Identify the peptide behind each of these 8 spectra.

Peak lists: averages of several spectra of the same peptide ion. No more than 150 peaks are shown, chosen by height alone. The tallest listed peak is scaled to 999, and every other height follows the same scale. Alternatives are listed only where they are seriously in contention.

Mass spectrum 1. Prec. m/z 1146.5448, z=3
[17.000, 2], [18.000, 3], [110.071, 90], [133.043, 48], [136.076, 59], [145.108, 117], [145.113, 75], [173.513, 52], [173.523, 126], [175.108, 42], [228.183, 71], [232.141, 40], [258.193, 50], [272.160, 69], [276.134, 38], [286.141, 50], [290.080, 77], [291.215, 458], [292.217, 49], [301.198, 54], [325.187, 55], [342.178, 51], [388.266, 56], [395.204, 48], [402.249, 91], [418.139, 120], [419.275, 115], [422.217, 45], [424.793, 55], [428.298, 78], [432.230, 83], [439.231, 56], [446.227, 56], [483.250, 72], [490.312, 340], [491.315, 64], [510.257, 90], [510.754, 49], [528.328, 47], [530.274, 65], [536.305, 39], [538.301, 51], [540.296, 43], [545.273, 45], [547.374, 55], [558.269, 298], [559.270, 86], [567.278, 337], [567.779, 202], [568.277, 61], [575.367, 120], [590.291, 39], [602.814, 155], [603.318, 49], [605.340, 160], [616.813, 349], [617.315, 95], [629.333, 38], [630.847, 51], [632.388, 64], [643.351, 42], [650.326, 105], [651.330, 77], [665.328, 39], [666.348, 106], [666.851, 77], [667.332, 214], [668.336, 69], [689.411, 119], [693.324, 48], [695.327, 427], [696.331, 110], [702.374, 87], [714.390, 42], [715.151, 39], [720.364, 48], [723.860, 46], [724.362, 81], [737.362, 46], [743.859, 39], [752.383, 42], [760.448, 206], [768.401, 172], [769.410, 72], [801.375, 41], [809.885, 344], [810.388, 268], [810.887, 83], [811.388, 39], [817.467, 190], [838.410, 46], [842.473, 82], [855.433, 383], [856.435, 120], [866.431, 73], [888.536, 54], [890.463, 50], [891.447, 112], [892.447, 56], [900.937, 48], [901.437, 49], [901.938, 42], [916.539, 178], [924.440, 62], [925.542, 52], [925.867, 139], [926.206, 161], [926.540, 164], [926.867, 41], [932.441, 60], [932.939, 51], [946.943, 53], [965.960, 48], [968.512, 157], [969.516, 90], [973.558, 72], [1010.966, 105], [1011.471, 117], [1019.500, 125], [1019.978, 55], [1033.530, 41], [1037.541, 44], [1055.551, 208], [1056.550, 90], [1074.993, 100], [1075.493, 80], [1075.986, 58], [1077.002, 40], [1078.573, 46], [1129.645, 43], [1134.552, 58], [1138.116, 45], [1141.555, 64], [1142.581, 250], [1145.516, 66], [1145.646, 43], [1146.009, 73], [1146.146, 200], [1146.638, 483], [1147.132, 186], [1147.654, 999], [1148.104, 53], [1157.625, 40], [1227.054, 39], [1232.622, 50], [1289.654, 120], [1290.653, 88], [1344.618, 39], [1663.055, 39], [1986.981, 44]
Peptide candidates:
  (+144.10)-SYYHPVQNVVDGDLC(+57.02)EQFSSLSYDAQK(+144.10)	very high
Molecular formula: C146[13C]6H225N37[15N]2O50S; Theoretical neutral mass: 3436.6125 Da
Assignments: y1 (291.215), y2 (419.275), y3 (490.312), y4 (605.340), y5 (768.401), y6 (855.433), y7 (968.512), y8 (1055.551), y9 (1142.581), y10 (1289.654), b1 (232.141), b2 (395.204), b3 (558.269), b4 (695.327), b6 (891.447), b6++ (446.227), b7 (1019.500), b7++ (510.257), b8++ (567.278), b9 (1232.622), b9++ (616.813), b10++ (666.348), b11++ (723.860), b13++ (809.885), b14++ (866.431), b16++ (1010.966), b17++ (1074.993), y2-NH3 (402.249), y6-NH3 (838.410), y8-H2O (1037.541), b12-NH3++ (743.859), b13-NH3++ (801.375), b20-NH3++ (1227.054), a3 (530.274), a4 (667.332), int QF (276.134), int GDL (286.141), int C(+57.02)E (290.080), int PVQ (325.187), int VQN (342.178), int C(+57.02)EQ (418.139), int PVQN (439.231), int PVQNV (538.301), immonium H (110.071), immonium C(cam) (133.043), immonium Y (136.076), cleaved tag (145.108), y1 13C (292.217), y3 13C (491.315), b7++ 13C (510.754), b3 13C (559.270), b8++ 13C (567.779), b8++ 13C2 (568.277), b9++ 13C (617.315), b10++ 13C (666.851), a4 13C (668.336), b4 13C (696.331), y5 13C (769.410), b13++ 13C (810.388), b13++ 13C2 (810.887), b13++ 13C3 (811.388), y6 13C (856.435), b6 13C (892.447), y7 13C (969.516), b16++ 13C (1011.471), y8 13C (1056.550), b17++ 13C (1075.493), b17++ 13C2 (1075.986), y10 13C (1290.653)

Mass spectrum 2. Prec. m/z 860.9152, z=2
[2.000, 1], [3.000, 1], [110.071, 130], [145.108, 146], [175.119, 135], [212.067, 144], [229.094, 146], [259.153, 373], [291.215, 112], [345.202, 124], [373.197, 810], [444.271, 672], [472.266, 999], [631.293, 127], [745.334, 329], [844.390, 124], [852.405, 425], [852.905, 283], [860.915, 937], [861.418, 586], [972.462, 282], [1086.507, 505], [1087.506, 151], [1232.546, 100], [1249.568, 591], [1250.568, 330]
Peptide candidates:
  (+144.10)-NNVYNNINNNNNR	very high
Molecular formula: C66[13C]3H109N26[15N]O25; Theoretical neutral mass: 1719.8159 Da
Assignments: y1 (175.119), y5 (631.293), y6 (745.334), y8 (972.462), y9 (1086.507), y10 (1249.568), b1 (259.153), b2 (373.197), b3 (472.266), y10-NH3 (1232.546), a2 (345.202), a3 (444.271), parent-NH3++ (852.405), parent++ (860.915), int NN (229.094), cleaved tag (145.108), parent-NH3++ 13C (852.905), parent++ 13C (861.418), y9 13C (1087.506), y10 13C (1250.568)

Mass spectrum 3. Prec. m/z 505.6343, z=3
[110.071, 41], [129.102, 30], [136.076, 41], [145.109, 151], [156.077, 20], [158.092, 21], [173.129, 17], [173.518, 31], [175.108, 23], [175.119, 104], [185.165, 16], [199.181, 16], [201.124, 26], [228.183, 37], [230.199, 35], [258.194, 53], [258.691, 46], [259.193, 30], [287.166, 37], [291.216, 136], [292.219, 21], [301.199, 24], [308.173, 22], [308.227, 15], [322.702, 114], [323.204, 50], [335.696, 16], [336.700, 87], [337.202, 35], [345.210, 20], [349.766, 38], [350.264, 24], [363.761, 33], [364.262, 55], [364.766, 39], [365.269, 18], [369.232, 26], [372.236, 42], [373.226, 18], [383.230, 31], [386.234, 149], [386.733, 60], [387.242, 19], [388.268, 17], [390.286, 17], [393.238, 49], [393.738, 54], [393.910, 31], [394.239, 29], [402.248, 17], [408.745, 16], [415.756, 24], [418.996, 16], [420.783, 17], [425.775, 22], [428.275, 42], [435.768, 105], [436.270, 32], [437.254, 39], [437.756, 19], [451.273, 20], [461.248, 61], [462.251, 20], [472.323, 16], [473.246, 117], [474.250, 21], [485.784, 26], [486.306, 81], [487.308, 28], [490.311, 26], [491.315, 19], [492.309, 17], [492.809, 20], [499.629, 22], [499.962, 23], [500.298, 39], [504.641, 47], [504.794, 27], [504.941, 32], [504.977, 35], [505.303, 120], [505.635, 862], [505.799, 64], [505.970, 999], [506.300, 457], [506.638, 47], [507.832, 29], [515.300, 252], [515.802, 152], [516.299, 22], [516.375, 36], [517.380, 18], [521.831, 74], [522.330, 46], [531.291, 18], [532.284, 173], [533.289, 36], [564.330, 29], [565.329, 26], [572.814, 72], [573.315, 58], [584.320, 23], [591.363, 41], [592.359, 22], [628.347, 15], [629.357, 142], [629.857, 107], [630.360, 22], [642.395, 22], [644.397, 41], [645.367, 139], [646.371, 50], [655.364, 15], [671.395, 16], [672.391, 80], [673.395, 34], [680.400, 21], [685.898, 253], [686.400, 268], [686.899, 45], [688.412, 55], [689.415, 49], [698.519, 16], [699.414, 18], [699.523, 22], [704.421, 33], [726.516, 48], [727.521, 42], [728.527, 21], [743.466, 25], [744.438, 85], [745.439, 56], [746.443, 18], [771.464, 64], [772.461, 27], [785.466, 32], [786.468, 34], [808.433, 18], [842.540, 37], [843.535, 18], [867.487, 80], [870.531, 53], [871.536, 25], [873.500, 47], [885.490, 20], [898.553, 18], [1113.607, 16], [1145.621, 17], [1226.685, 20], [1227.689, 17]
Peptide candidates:
  (+144.10)-SRGQVVVIAATNR	very high
Molecular formula: C61[13C]3H115N22[15N]O19; Theoretical neutral mass: 1513.8811 Da
Assignments: y1 (175.119), y4 (461.248), y5 (532.284), y6 (645.367), y7 (744.438), y11++ (564.330), b4++ (287.166), b5 (672.391), b5++ (336.700), b6 (771.464), b6++ (386.234), b7 (870.531), b7++ (435.768), b8++ (492.309), y1-NH3 (158.092), y6-NH3 (628.347), b5-NH3 (655.364), a5 (644.397), a6 (743.466), a7 (842.540), parent-H2O+++ (499.629), parent-NH3+++ (499.962), parent+++ (505.635), cleaved tag (145.109), b5++ 13C (337.202), b6++ 13C (386.733), b6++ 13C2 (387.242), b7++ 13C (436.270), y4 13C (462.251), b8++ 13C (492.809), parent-NH3+++ 13C (500.298), parent+++ 13C (505.970), parent+++ 13C2 (506.300), parent+++ 13C3 (506.638), y5 13C (533.289), y6 13C (646.371), b5 13C (673.395), y7 13C (745.439), y7 13C2 (746.443), b6 13C (772.461), a7 13C (843.535), b7 13C (871.536)

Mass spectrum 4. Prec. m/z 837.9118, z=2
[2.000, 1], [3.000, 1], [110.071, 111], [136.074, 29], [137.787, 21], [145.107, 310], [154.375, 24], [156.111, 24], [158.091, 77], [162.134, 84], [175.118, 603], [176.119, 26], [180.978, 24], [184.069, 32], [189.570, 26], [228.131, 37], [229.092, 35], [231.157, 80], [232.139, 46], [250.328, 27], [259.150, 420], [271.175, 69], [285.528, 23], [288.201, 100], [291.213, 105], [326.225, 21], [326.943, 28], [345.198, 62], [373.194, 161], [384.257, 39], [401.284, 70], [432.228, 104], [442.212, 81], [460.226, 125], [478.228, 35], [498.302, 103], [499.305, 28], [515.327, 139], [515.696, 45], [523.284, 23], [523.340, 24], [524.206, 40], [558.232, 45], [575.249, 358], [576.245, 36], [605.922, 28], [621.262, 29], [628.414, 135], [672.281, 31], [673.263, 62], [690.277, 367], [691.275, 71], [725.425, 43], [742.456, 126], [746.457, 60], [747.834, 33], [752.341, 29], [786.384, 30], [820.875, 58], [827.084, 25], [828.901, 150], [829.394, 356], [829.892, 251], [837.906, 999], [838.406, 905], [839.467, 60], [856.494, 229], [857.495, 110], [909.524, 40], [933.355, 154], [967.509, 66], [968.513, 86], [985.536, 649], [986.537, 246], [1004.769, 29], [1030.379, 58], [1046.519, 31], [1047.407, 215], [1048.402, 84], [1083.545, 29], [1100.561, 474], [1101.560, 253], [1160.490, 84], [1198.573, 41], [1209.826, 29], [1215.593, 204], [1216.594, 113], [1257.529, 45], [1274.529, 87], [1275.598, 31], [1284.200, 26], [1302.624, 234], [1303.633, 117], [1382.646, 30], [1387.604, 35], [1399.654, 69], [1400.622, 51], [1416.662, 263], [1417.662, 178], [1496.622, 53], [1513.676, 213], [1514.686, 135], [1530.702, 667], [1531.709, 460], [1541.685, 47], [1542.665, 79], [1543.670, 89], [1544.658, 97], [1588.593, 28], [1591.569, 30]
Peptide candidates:
  (+144.10)-NNSDDENNLNLLR	very high
Molecular formula: C64[13C]3H111N22[15N]O27; Theoretical neutral mass: 1673.8091 Da
Assignments: y1 (175.118), y2 (288.201), y3 (401.284), y4 (515.327), y5 (628.414), y6 (742.456), y7 (856.494), y8 (985.536), y9 (1100.561), y10 (1215.593), y11 (1302.624), y12 (1416.662), b1 (259.150), b2 (373.194), b3 (460.226), b4 (575.249), b5 (690.277), b7 (933.355), b8 (1047.407), b9 (1160.490), b10 (1274.529), b11 (1387.604), y1-NH3 (158.091), y2-NH3 (271.175), y3-NH3 (384.257), y4-NH3 (498.302), y6-NH3 (725.425), y8-NH3 (968.513), y9-NH3 (1083.545), y10-NH3 (1198.573), b3-H2O (442.212), b8-NH3 (1030.379), a1 (231.157), a2 (345.198), a3 (432.228), parent-H2O++ (828.901), parent-NH3++ (829.394), parent++ (837.906), int NL (228.131), int NN (229.092), cleaved tag (145.107), y1 13C (176.119), y4-NH3 13C (499.305), b4 13C (576.245), b5 13C (691.275), parent-NH3++ 13C (829.892), parent++ 13C (838.406), y7 13C (857.495), y8 13C (986.537), b8 13C (1048.402), y9 13C (1101.560), y10 13C (1216.594), y11 13C (1303.633), y12 13C (1417.662)

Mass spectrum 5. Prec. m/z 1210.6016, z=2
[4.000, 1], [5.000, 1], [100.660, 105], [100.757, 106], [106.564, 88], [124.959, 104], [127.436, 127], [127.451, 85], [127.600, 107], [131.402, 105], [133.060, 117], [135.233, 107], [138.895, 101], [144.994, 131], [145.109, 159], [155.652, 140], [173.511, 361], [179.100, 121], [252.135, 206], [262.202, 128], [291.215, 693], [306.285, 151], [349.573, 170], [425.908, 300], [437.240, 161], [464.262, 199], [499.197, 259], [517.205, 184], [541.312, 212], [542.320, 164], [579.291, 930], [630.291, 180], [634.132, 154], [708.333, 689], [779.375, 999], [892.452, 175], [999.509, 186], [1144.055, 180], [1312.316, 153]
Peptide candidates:
  (+144.10)-TAFDEAIAELDTLSEESYK(+144.10)	high
Molecular formula: C101[13C]6H166N22[15N]2O39; Theoretical neutral mass: 2419.1886 Da
Assignments: y1 (291.215), y3 (541.312), y7 (999.509), b3 (464.262), b4 (579.291), b5 (708.333), b6 (779.375), b7 (892.452), cleaved tag (145.109)

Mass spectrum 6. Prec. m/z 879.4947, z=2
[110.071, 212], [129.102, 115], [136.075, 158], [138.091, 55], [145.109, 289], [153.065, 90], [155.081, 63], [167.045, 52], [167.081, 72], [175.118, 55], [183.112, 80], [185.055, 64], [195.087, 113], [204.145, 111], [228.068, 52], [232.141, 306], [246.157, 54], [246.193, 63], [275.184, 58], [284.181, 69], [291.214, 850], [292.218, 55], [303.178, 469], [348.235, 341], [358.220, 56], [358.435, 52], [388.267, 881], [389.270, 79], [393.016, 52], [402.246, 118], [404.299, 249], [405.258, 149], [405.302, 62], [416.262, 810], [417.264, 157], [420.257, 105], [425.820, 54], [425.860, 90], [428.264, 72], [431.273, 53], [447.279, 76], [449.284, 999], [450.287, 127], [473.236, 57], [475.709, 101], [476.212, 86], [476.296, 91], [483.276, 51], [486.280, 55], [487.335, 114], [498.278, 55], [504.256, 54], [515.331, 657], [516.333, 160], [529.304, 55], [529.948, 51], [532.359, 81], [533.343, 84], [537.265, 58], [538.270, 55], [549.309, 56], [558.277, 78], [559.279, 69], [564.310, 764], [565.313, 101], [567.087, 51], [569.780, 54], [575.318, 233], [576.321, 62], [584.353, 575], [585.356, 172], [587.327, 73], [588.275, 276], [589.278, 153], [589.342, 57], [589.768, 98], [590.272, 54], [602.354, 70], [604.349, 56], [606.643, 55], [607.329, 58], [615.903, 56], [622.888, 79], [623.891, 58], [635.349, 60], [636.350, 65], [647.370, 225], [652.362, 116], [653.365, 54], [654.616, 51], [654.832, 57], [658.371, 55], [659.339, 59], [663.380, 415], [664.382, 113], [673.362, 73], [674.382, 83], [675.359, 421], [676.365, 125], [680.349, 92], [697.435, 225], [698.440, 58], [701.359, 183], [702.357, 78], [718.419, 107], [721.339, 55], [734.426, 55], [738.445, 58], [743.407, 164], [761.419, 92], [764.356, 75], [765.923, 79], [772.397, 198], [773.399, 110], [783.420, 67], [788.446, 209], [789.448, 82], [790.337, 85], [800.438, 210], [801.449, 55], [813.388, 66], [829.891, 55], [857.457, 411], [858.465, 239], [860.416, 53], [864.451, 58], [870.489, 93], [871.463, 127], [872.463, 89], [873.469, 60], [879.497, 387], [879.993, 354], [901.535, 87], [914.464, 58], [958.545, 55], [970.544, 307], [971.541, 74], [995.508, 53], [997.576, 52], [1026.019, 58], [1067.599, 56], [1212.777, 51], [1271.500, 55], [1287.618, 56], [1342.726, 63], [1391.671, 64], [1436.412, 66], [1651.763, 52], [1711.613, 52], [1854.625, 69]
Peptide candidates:
  (+144.10)-SAIVC(+57.02)ILGHVDTGK(+144.10)	very high
Molecular formula: C71[13C]6H132N20[15N]2O22S; Theoretical neutral mass: 1756.9749 Da
Assignments: y1 (291.214), y2 (348.235), y3 (449.284), y4 (564.310), y5 (663.380), y6 (800.438), y7 (857.457), y8 (970.544), y11 (1342.726), b1 (232.141), b2 (303.178), b3 (416.262), b4 (515.331), b5 (675.359), b6 (788.446), b7 (901.535), b8 (958.545), y3-H2O (431.273), a1 (204.145), a2 (275.184), a3 (388.267), a4 (487.335), a5 (647.370), parent-H2O++ (870.489), parent++ (879.497), int GH (195.087), int IVC(+57.02)I (486.280), immonium H (110.071), cleaved tag (145.109), y1 13C (292.218), a3 13C (389.270), b3 13C (417.264), y3 13C (450.287), b4 13C (516.333), y4 13C (565.313), y5 13C (664.382), b5 13C (676.365), b6 13C (789.448), y6 13C (801.449), y7 13C (858.465), parent++ 13C (879.993), y8 13C (971.541)

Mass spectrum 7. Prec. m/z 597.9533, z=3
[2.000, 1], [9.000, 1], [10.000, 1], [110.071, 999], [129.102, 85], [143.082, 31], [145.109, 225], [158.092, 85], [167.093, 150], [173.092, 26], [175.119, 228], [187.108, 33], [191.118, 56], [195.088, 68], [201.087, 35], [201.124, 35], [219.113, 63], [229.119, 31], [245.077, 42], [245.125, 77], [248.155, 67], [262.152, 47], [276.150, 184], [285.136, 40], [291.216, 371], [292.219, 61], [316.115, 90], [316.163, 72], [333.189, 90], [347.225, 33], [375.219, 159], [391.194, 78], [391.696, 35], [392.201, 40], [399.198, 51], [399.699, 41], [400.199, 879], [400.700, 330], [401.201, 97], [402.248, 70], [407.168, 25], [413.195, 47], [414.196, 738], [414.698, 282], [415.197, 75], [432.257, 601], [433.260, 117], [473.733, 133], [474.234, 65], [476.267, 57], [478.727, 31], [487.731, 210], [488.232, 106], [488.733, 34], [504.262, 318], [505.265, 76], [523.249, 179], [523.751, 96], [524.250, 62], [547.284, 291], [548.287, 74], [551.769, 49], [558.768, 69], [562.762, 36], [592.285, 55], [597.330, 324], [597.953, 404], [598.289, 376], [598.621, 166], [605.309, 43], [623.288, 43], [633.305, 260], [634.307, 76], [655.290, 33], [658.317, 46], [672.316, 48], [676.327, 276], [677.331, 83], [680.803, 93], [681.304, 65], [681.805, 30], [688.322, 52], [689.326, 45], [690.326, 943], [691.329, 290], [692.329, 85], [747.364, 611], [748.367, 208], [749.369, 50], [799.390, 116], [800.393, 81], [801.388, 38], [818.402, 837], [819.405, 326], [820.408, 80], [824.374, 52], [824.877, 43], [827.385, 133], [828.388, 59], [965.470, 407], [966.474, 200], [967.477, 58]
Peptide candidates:
  (+144.10)-MVEEGHFAAEDVASR	very high
Molecular formula: C73[13C]3H118N21[15N]O26S; Theoretical neutral mass: 1790.8379 Da
Assignments: y1 (175.119), y2 (262.152), y3 (333.189), y4 (432.257), y5 (547.284), y6 (676.327), y7 (747.364), y8 (818.402), y9 (965.470), y10++ (551.769), b1 (276.150), b2 (375.219), b3 (504.262), b4 (633.305), b5 (690.326), b6 (827.385), b6++ (414.196), b7++ (487.731), b8++ (523.249), b9++ (558.768), b10++ (623.288), b11++ (680.803), y1-NH3 (158.092), y2-NH3 (245.125), y3-NH3 (316.163), y6-H2O (658.317), b5-H2O (672.316), b7-H2O++ (478.727), a1 (248.155), a2 (347.225), a3 (476.267), a4 (605.309), a6 (799.390), parent-NH3+++ (592.285), parent+++ (597.953), int AA (143.082), int GH-CO (167.093), int AE-CO (173.092), int FA-CO (191.118), int GH (195.088), int AE (201.087), int VE-CO (201.124), int FA (219.113), int VE (229.119), int ED (245.077), int HF (285.136), int EEG (316.115), int GHFA (413.195), immonium H (110.071), cleaved tag (145.109), b6++ 13C (414.698), b6++ 13C2 (415.197), y4 13C (433.260), b7++ 13C (488.232), b7++ 13C2 (488.733), b3 13C (505.265), b8++ 13C (523.751), b8++ 13C2 (524.250), y5 13C (548.287), parent+++ 13C (598.289), parent+++ 13C2 (598.621), b4 13C (634.307), y6 13C (677.331), b11++ 13C (681.304), b11++ 13C2 (681.805), b5 13C (691.329), b5 13C2 (692.329), y7 13C (748.367), y7 13C2 (749.369), a6 13C (800.393), a6 13C2 (801.388), y8 13C (819.405), y8 13C2 (820.408), b6 13C (828.388), y9 13C (966.474), y9 13C2 (967.477)

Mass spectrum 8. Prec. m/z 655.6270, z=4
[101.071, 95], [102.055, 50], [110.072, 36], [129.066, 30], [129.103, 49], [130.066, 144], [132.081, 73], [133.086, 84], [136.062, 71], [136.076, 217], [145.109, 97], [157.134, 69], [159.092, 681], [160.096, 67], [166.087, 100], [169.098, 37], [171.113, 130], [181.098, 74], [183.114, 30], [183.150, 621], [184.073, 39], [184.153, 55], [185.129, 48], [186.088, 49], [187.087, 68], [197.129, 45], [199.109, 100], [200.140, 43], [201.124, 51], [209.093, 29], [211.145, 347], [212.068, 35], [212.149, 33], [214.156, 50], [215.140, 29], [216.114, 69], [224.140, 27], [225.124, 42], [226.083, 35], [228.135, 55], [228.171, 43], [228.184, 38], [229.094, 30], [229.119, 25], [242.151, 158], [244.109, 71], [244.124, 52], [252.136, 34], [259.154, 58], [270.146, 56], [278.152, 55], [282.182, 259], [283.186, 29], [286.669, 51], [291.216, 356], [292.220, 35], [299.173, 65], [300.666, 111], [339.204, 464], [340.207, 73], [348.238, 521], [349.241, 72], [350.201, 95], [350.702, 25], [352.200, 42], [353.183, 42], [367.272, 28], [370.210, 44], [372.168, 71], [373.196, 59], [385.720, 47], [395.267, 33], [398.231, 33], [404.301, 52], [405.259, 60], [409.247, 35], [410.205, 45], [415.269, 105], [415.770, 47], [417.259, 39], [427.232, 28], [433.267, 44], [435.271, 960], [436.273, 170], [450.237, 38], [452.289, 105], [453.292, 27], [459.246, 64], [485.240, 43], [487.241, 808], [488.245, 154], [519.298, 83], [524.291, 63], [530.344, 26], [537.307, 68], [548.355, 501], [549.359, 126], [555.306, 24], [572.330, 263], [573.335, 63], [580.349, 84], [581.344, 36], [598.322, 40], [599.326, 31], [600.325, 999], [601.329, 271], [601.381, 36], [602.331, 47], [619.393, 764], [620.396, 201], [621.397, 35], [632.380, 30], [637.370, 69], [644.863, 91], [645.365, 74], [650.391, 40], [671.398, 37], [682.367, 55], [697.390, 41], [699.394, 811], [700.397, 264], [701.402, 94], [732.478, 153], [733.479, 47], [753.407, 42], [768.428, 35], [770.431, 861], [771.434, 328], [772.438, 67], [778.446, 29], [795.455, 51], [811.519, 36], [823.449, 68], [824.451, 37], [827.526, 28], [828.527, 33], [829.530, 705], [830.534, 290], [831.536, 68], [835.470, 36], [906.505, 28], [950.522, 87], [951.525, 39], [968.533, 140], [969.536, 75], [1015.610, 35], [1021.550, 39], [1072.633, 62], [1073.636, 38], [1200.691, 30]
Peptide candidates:
  (+144.10)-NNNIVAPTPIQIQGWPIALSGK(+144.10)	very high
Molecular formula: C114[13C]6H195N31[15N]2O32; Theoretical neutral mass: 2618.4788 Da
Assignments: y1 (291.216), y2 (348.238), y3 (435.271), y4 (548.355), y5 (619.393), y6 (732.478), y7 (829.530), y7++ (415.269), y8 (1015.610), y9 (1072.633), y10 (1200.691), b1 (259.154), b2 (373.196), b3 (487.241), b4 (600.325), b5 (699.394), b6 (770.431), b8 (968.533), y3-H2O (417.259), y4-H2O (530.344), y5-H2O (601.381), y7-H2O (811.519), b5-NH3 (682.367), b6-NH3 (753.407), b8-H2O (950.522), a3 (459.246), a4 (572.330), a5 (671.398), int IA-CO (157.134), int AP (169.098), int VA (171.113), int PT-H2O (181.098), int LS-H2O (183.114), int PI-CO (183.150), int IA (185.129), int QG (186.088), int PT (199.109), int NI-CO (200.140), int LS (201.124), int PI (211.145), int IQ-CO (214.156), int GW-CO (216.114), int NI (228.135), int NN (229.094), int IQ (242.151), int GW (244.109), int APT-H2O (252.136), int APT (270.146), int PIA (282.182), int IQG (299.173), int PIQ (339.204), int QIQ (370.210), int QGW (372.168), int PIAL (395.267), int PTPI (409.247), int QIQG (427.232), int PIQI (452.289), int PTPIQ (537.307), int PIQIQ (580.349), int PIQIQG (637.370), int PTPIQI (650.391), immonium Q (101.071), immonium W (159.092), cleaved tag (145.109), immonium W 13C (160.096), int PI-CO 13C (184.153), int PI 13C (212.149), int PIA 13C (283.186), y1 13C (292.220), int PIQ 13C (340.207), y2 13C (349.241), y7++ 13C (415.770), y3 13C (436.273), int PIQI 13C (453.292), b3 13C (488.245), y4 13C (549.359), a4 13C (573.335), int PIQIQ 13C (581.344), b4 13C (601.329), b4 13C2 (602.331), y5 13C (620.396), y5 13C2 (621.397), b5 13C (700.397), b5 13C2 (701.402), y6 13C (733.479), b6 13C (771.434), b6 13C2 (772.438), y7 13C (830.534), y7 13C2 (831.536), b8-H2O 13C (951.525), b8 13C (969.536), y9 13C (1073.636)

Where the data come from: Material from Plasmodium falciparum was analysed. Fragmentation technique: HCD.